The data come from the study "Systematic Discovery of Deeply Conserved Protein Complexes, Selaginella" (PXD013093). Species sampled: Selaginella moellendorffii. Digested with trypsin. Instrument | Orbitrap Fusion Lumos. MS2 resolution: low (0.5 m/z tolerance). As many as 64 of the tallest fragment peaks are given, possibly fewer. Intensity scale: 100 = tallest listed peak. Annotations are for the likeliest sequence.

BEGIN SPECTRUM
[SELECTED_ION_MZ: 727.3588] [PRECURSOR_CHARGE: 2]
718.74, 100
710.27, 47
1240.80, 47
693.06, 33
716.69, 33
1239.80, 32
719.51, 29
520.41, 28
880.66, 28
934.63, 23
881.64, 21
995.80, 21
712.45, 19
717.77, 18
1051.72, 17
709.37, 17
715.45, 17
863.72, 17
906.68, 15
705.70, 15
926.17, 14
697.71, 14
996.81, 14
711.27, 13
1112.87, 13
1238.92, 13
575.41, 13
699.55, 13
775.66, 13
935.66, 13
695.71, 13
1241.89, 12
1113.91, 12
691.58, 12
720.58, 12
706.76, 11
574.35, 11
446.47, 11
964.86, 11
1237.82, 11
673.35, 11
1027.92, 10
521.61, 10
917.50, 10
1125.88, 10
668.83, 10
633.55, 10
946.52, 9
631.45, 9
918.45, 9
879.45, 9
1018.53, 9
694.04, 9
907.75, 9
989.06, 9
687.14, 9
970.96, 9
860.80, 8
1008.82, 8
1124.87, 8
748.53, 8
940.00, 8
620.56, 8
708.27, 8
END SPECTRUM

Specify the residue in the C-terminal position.
Lysine, K.

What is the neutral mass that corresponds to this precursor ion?
Taking the proton mass 1.00728 off the m/z and then multiplying by 2 gives 1452.703 Da.

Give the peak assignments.
446.47: y4, 575.41: y5, 880.66: y8, 995.80: y9, 1124.87: y10, 1239.80: y11, 620.56: y11(2+), 574.35: b5, 631.45: b6, 879.45: b8, 718.74: precursor-18(2+), 996.81: y9 iso1

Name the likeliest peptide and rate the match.
1) TLDEDGTFESVIK, high